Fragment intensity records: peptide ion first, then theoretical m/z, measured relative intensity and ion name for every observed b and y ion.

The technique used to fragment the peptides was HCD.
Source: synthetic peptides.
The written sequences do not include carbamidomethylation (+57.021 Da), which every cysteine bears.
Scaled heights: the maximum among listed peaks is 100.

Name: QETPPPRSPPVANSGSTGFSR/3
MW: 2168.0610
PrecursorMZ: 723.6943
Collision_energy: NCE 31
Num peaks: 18
175.119 3 y1
258.108 23 b2
359.156 15 b3
466.241 7 y4
567.289 7 y5
638.818 4 y13(2+)
654.321 8 y6
711.342 23 y7
798.374 18 y8
808.911 9 y16(2+)
857.437 26 y17(2+)
905.963 100 y18(2+)
912.417 15 y9
956.487 45 y19(2+)
983.454 14 y10
1021.008 3 y20(2+)
1082.522 3 y11
1179.575 2 y12

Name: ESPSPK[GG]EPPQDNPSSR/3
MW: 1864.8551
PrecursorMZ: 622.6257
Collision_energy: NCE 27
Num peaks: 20
217.082 7 b2
223.622 4 y4(2+)
349.183 2 y3
401.167 1 b4
446.236 23 y4
450.712 12 y8(2+)
499.239 100 y9(2+)
560.279 14 y5
563.760 1 y10(2+)
675.306 24 y6
684.829 2 y11(2+)
733.355 49 y12(2+)
740.357 1 b6
776.871 7 y13(2+)
803.364 10 y7
825.398 27 y14(2+)
869.400 6 b7
900.417 18 y8
997.470 14 y9
1126.512 2 y10

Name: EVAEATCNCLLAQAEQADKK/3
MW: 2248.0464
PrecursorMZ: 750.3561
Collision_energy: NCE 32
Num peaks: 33
147.113 9 y1
229.118 49 b2
275.208 40 y2
300.155 18 b3
390.235 14 y3
395.209 1 y7(2+)
429.198 7 b4
459.238 3 y8(2+)
461.272 19 y4
494.757 7 y9(2+)
500.235 2 b5
551.299 6 y10(2+)
589.330 23 y5
601.283 2 b6
607.841 4 y11(2+)
687.856 11 y12(2+)
718.373 23 y6
744.877 18 y13(2+)
789.410 48 y7
824.893 41 y14(2+)
875.417 54 y15(2+)
910.935 59 y16(2+)
917.469 38 y8
975.456 23 y17(2+)
988.506 100 y9
1010.975 43 y18(2+)
1035.387 3 b9
1101.590 59 y10
1148.471 1 b10
1214.674 21 y11
1374.705 13 y12
1488.748 12 y13
1648.778 3 y14

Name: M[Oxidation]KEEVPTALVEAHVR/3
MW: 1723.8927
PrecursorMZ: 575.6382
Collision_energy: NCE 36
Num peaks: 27
175.119 17 y1
206.127 4 y3(2+)
241.645 4 y4(2+)
274.187 9 y2
276.138 10 b2
306.167 3 y5(2+)
355.701 9 y6(2+)
365.676 3 b6(2+)
405.180 6 b3
411.246 15 y3
412.243 6 y7(2+)
416.199 5 b7(2+)
447.761 2 y8(2+)
451.718 5 b8(2+)
482.283 56 y4
534.223 9 b4
546.812 8 y10(2+)
611.326 100 y5
633.291 40 b5
710.394 84 y6
823.478 36 y7
831.392 6 b7
894.516 28 y8
902.429 24 b8
995.563 15 y9
1015.513 7 b9
1092.616 12 y10

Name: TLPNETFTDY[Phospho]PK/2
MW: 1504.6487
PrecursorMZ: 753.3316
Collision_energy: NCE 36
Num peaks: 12
147.113 27 y1
215.139 21 b2
244.166 64 y2
487.195 81 y3
602.222 49 y4
646.266 39 y10(2+)
703.270 100 y5
850.338 87 y6
951.386 79 y7
1080.429 24 y8
1194.471 66 y9
1291.524 38 y10

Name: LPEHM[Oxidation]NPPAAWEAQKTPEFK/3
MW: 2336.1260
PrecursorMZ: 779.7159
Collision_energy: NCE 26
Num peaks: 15
147.113 25 y1
294.181 100 y2
474.761 25 y8(2+)
520.277 50 y4
621.324 25 y5
630.795 25 b11(2+)
632.322 25 y10(2+)
695.316 50 b12(2+)
738.324 50 b6
800.412 50 y14(2+)
857.433 25 y15(2+)
909.436 25 b16(2+)
948.515 50 y8
1022.483 50 b18(2+)
1074.504 25 b10

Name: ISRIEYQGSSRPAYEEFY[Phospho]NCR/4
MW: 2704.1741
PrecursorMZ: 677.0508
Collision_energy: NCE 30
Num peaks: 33
175.119 6 y1
201.123 4 b2
225.100 2 y3(2+)
300.179 4 b5(2+)
335.150 11 y2
346.615 1 y4(2+)
357.224 4 b3
381.711 6 b6(2+)
420.149 30 y5(2+)
445.740 7 b7(2+)
449.193 24 y3
470.309 2 b4
474.251 3 b8(2+)
484.670 2 y6(2+)
599.351 51 b5
639.333 6 b11(2+)
671.994 3 b17(3+)
692.222 55 y4
723.378 17 b13(2+)
762.414 32 b6
804.910 30 b14(2+)
835.693 2 y19(3+)
836.335 12 y12(2+)
839.291 38 y5
864.704 29 y20(3+)
869.431 58 b15(2+)
879.851 15 y13(2+)
908.361 100 y14(2+)
933.953 48 b16(2+)
947.495 3 b8
968.333 7 y6
1007.487 8 b17(2+)
1097.376 2 y7

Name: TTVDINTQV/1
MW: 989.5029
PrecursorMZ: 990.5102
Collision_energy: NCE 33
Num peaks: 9
203.103 43 b2
246.145 16 y2
302.171 5 b3
347.193 8 y3
417.198 100 b4
461.235 3 y4
530.282 12 b5
644.325 5 b6
745.373 6 b7

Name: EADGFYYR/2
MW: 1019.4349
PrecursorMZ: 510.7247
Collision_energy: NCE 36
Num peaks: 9
175.119 43 y1
201.087 4 b2
324.661 2 y4(2+)
338.182 44 y2
501.246 100 y3
648.314 28 y4
705.336 62 y5
820.362 40 y6
891.400 7 y7

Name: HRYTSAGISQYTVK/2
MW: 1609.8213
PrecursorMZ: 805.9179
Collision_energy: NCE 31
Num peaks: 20
147.113 83 y1
246.181 67 y2
294.167 33 b2
347.229 83 y3
443.730 33 b8(2+)
487.246 33 b9(2+)
510.292 33 y4
551.275 100 b10(2+)
632.807 83 b11(2+)
683.331 83 b12(2+)
716.347 17 b6
725.383 33 y6
732.865 33 b13(2+)
773.369 33 b7
886.453 83 b8
973.485 33 b9
1101.544 67 b10
1264.607 33 b11
1317.668 17 y12
1365.655 33 b12

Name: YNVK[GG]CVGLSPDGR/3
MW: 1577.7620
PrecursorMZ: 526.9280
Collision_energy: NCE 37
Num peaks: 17
175.119 19 y1
222.614 27 y4(2+)
232.140 100 y2
266.130 7 y5(2+)
278.114 46 b2
347.167 27 y3
377.182 8 b3
444.220 62 y4
531.252 73 y5
619.320 7 b4
644.336 16 y6
701.358 69 y7
779.350 4 b5
800.426 18 y8
935.440 4 b7
960.457 18 y9
1202.595 3 y10

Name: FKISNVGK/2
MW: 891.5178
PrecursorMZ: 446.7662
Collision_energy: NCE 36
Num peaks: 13
147.113 18 y1
204.134 69 y2
276.171 26 b2
303.203 38 y3
373.232 15 y7(2+)
389.255 12 b3
417.246 20 y4
476.287 2 b4
504.278 76 y5
590.330 3 b5
617.362 100 y6
689.398 1 b6
745.457 14 y7

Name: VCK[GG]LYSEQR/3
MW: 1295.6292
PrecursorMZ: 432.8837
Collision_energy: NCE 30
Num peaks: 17
175.119 17 y1
251.626 2 b3(2+)
260.106 15 b2
260.130 1 y4(2+)
303.178 32 y2
308.168 1 b4(2+)
341.661 2 y5(2+)
432.220 24 y3
433.215 13 b6(2+)
502.244 8 b3
519.252 100 y4
561.766 3 b8(2+)
599.288 6 y8(2+)
615.328 7 b4
682.315 56 y5
778.392 3 b5
795.400 23 y6

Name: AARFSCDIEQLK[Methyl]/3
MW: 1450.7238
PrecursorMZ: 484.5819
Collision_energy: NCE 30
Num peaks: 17
143.081 3 b2
161.128 13 y1
274.213 14 y2
299.183 8 b3
322.703 3 y5(2+)
402.271 22 y3
404.674 16 b7(2+)
446.251 11 b4
531.314 100 y4
533.283 21 b5
644.398 29 y5
655.332 10 y10(2+)
690.851 16 y11(2+)
693.314 9 b6
759.425 31 y6
808.341 90 b7
921.425 3 b8